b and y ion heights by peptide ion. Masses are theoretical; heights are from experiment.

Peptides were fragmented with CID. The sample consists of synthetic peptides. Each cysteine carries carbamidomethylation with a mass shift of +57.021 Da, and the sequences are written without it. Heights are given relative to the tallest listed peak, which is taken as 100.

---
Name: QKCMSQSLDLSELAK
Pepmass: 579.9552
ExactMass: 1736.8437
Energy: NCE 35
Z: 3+
ions:
  775.4196: 100  # y7
  547.3086: 33  # y5
  660.3926: 28  # y6
  482.2230: 19  # b8++
  975.5357: 19  # y9
  888.5037: 15  # y8
  639.7945: 12  # b11++
  460.2766: 12  # y4
  548.2319: 11  # b4
  444.7555: 11  # y8++
  539.7365: 11  # b9++
  796.3763: 10  # b14++
  417.1915: 9  # b3
  661.3370: 9  # y12++
  488.2715: 7  # y9++
  741.3524: 7  # y13++
  596.2784: 6  # b10++
  331.2340: 6  # y3
  760.8578: 5  # b13++
  552.3008: 5  # y10++
  425.6809: 5  # b7++
  805.3998: 4  # y14++
  382.1649: 4  # b6++
  763.3226: 4  # b6
  850.3546: 3  # b7
  388.2134: 3  # y7++
  635.2640: 3  # b5
  704.3158: 3  # b12++
  218.1499: 2  # y2
  963.4387: 2  # b8
  274.1579: 1  # y5++
  274.6196: 1  # b4++
  257.1608: 1  # b2
  1103.5942: 1  # y10
  1190.6263: 1  # y11
  1078.4656: 1  # b9
  209.0994: 1  # b3++

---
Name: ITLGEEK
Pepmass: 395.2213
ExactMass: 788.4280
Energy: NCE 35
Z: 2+
ions:
  575.3035: 100  # y5
  215.1390: 41  # b2
  676.3512: 29  # y6
  462.2195: 23  # y4
  276.1554: 7  # y2
  514.2871: 3  # b5
  288.1554: 2  # y5++
  643.3297: 1  # b6
  338.6792: 1  # y6++
  385.2445: 1  # b4
  405.1980: 1  # y3
  147.1128: 1  # y1
  328.2231: 1  # b3

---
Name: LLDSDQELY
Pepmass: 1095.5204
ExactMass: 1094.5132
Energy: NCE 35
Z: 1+
ions:
  914.4465: 100  # b8
  801.3625: 55  # b7
  869.3523: 12  # y7
  672.3199: 9  # b6
  544.2613: 4  # b5
  552.2664: 3  # y4
  754.3254: 2  # y6
  429.2344: 2  # b4
  342.2024: 1  # b3
  667.2933: 1  # y5
  982.4364: 1  # y8
  424.2078: 1  # y3

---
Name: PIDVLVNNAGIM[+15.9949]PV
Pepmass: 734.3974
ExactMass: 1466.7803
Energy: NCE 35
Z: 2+
ions:
  532.2800: 100  # y5
  831.4029: 46  # y8
  637.3920: 42  # b6
  1253.6559: 39  # b12
  930.4713: 18  # y9
  603.3171: 17  # y6
  717.3600: 16  # y7
  1106.6205: 15  # b11
  538.3235: 12  # b5
  362.1744: 12  # y3
  936.5149: 11  # b9
  1043.5554: 10  # y10
  215.1390: 8  # y2
  865.4778: 7  # b8
  425.2395: 6  # b4
  751.4349: 5  # b7
  326.1711: 4  # b3
  993.5364: 2  # b10
  1142.6238: 2  # y11
  475.2585: 2  # y4
  1350.7086: 1  # b13
  1257.6508: 1  # y12
  211.1441: 1  # b2

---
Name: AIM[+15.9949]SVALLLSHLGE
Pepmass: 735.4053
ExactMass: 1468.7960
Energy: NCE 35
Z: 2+
ions:
  661.8787: 100  # b13++
  1152.6445: 78  # b11
  952.5462: 65  # y9
  542.2569: 58  # y5
  655.3409: 58  # y6
  455.2249: 56  # y4
  928.5536: 56  # b9
  1015.5856: 53  # b10
  815.4695: 45  # b8
  1265.7286: 43  # b12
  702.3855: 25  # b7
  318.1660: 24  # y3
  1322.7501: 24  # b13
  768.4250: 23  # y7
  881.5091: 21  # y8
  589.3014: 15  # b6
  518.2643: 15  # b5
  643.3447: 14  # y12++
  576.8259: 13  # b11++
  1138.6466: 9  # y11
  699.8867: 6  # y13++
  332.1638: 6  # b3
  569.8270: 6  # y11++
  1051.6146: 3  # y10
  419.1959: 3  # b4
  1285.6820: 2  # y12
  441.2582: 1  # y8++
  526.3110: 1  # y10++

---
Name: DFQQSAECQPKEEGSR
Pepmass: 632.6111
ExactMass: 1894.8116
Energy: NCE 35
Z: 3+
ions:
  689.3068: 100  # y12++
  753.3361: 81  # y13++
  545.7509: 66  # y9++
  645.7908: 52  # y11++
  610.2722: 47  # y10++
  817.3654: 36  # y14++
  817.8412: 36  # b14++
  606.2518: 24  # b5
  519.2198: 12  # b4
  391.1612: 11  # b3
  802.4053: 11  # y7
  401.7063: 9  # y7++
  263.1026: 8  # b2
  577.2576: 5  # y5
  677.2889: 5  # b6
  448.2150: 4  # y4
  465.7356: 4  # y8++
  806.3315: 3  # b7
  861.3572: 3  # b15++
  1090.4946: 3  # y9
  789.3304: 2  # b13++
  353.1799: 2  # y6++
  660.2879: 2  # b11++
  1094.4208: 1  # b9
  319.1725: 1  # y3
  262.1510: 1  # y2
  966.3622: 1  # b8
  930.4639: 1  # y8
  289.1324: 1  # y5++
  175.1190: 1  # y1
  224.6112: 1  # y4++
  1191.4735: 1  # b10

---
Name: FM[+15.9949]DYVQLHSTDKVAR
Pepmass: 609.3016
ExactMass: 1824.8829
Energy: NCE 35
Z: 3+
ions:
  766.3968: 100  # y13++
  588.3464: 38  # y5
  708.8834: 16  # y12++
  839.9145: 15  # y14++
  577.8174: 11  # y10++
  627.3517: 10  # y11++
  573.2014: 6  # b4
  569.2553: 5  # b9++
  776.4261: 5  # y7
  513.7881: 5  # y9++
  473.3195: 4  # y4
  295.1111: 4  # b2
  913.4124: 3  # b7
  913.4850: 3  # y8
  689.3940: 3  # y6
  457.2462: 3  # y8++
  410.1380: 3  # b3
  672.2698: 2  # b5
  677.2926: 2  # b11++
  790.8743: 2  # b13++
  388.7167: 2  # y7++
  525.7393: 2  # b8++
  826.3929: 2  # b14++
  800.3284: 2  # b6
  741.3401: 1  # b12++
  246.1561: 1  # y2
  1026.5691: 1  # y9
  345.2007: 1  # y6++
  345.2245: 1  # y3
  175.1190: 1  # y1
  237.1634: 1  # y4++
  1353.5780: 1  # b11
  1154.6277: 1  # y10
  1050.4713: 1  # b8
  173.1159: 1  # y3++
  1238.5510: 1  # b10

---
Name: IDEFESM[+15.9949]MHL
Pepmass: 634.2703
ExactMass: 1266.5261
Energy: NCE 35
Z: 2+
ions:
  763.3113: 100  # y6
  910.3798: 91  # y7
  1039.4224: 70  # y8
  547.2367: 37  # y4
  358.1609: 30  # b3
  568.7230: 29  # b9++
  1154.4492: 28  # y9
  229.1183: 27  # b2
  505.2293: 26  # b4
  400.2013: 25  # y3
  520.2148: 21  # y8++
  269.1608: 18  # y2
  577.7283: 12  # y9++
  868.3393: 12  # b7
  721.3039: 6  # b6
  999.3798: 6  # b8
  382.1593: 4  # y6++
  1136.4387: 4  # b9
  455.6935: 2  # y7++
  317.6380: 1  # y5++

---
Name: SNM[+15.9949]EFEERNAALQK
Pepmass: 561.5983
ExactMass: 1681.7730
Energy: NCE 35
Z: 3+
ions:
  741.3563: 100  # y12++
  667.8386: 60  # y11++
  603.3173: 39  # y10++
  529.7831: 30  # y9++
  465.2618: 26  # y8++
  202.0822: 6  # b2
  459.2926: 6  # y4
  400.7405: 4  # y7++
  478.1602: 4  # b4
  349.1176: 3  # b3
  648.2697: 3  # b11++
  644.3726: 3  # y6
  388.2554: 2  # y3
  768.8410: 2  # b13++
  754.2712: 2  # b6
  625.2286: 2  # b5
  612.7511: 2  # b10++
  275.1714: 1  # y2
  520.2111: 1  # b8++
  577.2325: 1  # b9++
  704.8117: 1  # b12++
  883.3138: 1  # b7
  800.4737: 1  # y7
  265.6685: 1  # y5++
  1295.5321: 1  # b11
  929.5163: 1  # y8
  1224.4950: 1  # b10
  1039.4149: 1  # b8
  322.6899: 1  # y6++

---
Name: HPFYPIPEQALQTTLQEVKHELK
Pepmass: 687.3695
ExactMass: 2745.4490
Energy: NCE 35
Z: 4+
ions:
  664.6968: 100  # y17+++
  996.5416: 83  # y17++
  997.5045: 43  # b17++
  755.3875: 28  # b6
  545.2507: 19  # b4
  321.6554: 16  # b5++
  883.4940: 9  # y15++
  783.9461: 9  # y13++
  819.4647: 8  # y14++
  590.7929: 8  # b10++
  727.4041: 7  # y12++
  663.3748: 5  # y11++
  378.1974: 4  # b6++
  647.3350: 3  # b11++
  642.3035: 2  # b5
  734.7425: 2  # y19+++
  829.7604: 2  # b21+++
  235.1190: 2  # b2
  702.3915: 2  # y18+++
  632.3459: 2  # y16+++
  555.2744: 2  # b9++
  948.0153: 1  # y16++
  589.3317: 1  # y15+++
  711.3643: 1  # b12++
  981.4828: 1  # b8
  1053.0837: 1  # y18++
  867.4551: 1  # b22+++
  382.1874: 1  # b3
  870.4706: 1  # y22+++
  786.7462: 1  # b20+++
  526.2984: 1  # y4
  562.3271: 1  # y9++
  932.9832: 1  # b16++
  761.8881: 1  # b13++
  491.2451: 1  # b8++
  260.1969: 1  # y2
  337.5258: 1  # y8+++
  882.5043: 1  # y7
  753.4617: 1  # y6
  852.4403: 1  # b7
  1180.5786: 1  # b10
  1101.6101: 1  # y19++
  485.2718: 1  # y12+++
  441.7558: 1  # y7++
  389.2395: 1  # y3
  442.5856: 1  # y11+++
  505.7851: 1  # y8++
  1109.5415: 1  # b9
  812.4119: 1  # b14++
  294.8396: 1  # y7+++
  377.2345: 1  # y6++
  1293.6626: 1  # b11
  375.2205: 1  # y9+++
  218.8026: 1  # y5+++
  273.1290: 1  # b4++
  1010.5629: 1  # y8
  1453.8009: 1  # y12
  1256.6759: 1  # y21++
  1123.6470: 1  # y9
  1244.1370: 1  # b21++
  1224.6947: 1  # y10

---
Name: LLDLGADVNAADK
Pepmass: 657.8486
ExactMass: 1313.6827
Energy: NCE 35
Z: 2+
ions:
  860.4108: 100  # y9
  1088.5219: 57  # y11
  342.2024: 38  # b3
  732.3522: 32  # y7
  803.3893: 27  # y8
  973.4949: 23  # y10
  518.2569: 17  # y5
  455.2864: 15  # b4
  583.3450: 13  # b6
  512.3079: 11  # b5
  797.4404: 11  # b8
  617.3253: 11  # y6
  227.1754: 10  # b2
  698.3719: 7  # b7
  544.7646: 7  # y11++
  1053.5575: 5  # b11
  404.2140: 5  # y4
  982.5204: 5  # b10
  911.4833: 4  # b9
  601.3066: 4  # y12++
  333.1768: 4  # y3
  1168.5845: 4  # b12
  262.1397: 4  # y2
  1201.6060: 1  # y12
  487.2511: 1  # y10++
  430.7090: 1  # y9++
  366.6798: 1  # y7++

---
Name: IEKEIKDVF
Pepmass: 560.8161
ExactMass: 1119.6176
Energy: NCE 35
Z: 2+
ions:
  478.2766: 100  # b8++
  439.7527: 76  # y7++
  878.4982: 42  # y7
  613.3555: 26  # b5
  750.4033: 26  # y6
  955.5459: 22  # b8
  621.3607: 20  # y5
  500.2715: 19  # b4
  243.1339: 19  # b2
  508.2766: 18  # y4
  504.2740: 17  # y8++
  741.4505: 13  # b6
  371.2289: 12  # b3
  428.7424: 10  # b7++
  856.4775: 8  # b7
  265.1547: 7  # y2
  166.0863: 7  # y1
  1007.5408: 3  # y8
  380.1816: 1  # y3
  307.1814: 1  # b5++
  311.1840: 1  # y5++